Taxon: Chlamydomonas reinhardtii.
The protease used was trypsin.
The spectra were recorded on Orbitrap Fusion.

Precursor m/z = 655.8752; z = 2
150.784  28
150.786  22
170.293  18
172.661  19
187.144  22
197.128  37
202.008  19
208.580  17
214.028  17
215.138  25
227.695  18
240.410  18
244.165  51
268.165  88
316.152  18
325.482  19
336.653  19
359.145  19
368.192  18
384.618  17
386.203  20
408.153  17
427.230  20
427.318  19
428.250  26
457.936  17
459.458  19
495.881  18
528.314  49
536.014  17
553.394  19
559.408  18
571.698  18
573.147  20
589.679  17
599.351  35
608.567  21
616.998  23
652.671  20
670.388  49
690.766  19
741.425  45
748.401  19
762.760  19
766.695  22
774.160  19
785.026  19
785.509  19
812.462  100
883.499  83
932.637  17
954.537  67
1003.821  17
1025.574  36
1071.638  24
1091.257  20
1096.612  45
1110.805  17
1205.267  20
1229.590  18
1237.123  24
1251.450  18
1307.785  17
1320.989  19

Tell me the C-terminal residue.
K (lysine).

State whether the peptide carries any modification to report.
No modifications to list.

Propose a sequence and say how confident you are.
LTAAAAAAAAGGGLPK 99%

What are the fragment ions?
187.144: a2+
197.128: b2-H2O+
215.138: b2+
244.165: y2+
268.165: b3-H2O+
428.250: b5+
528.314: y6+
599.351: y7+
670.388: y8+
741.425: y9+
812.462: y10+
883.499: y11+
954.537: y12+
1025.574: y13+
1096.612: y14+

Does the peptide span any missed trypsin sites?
No missed sites.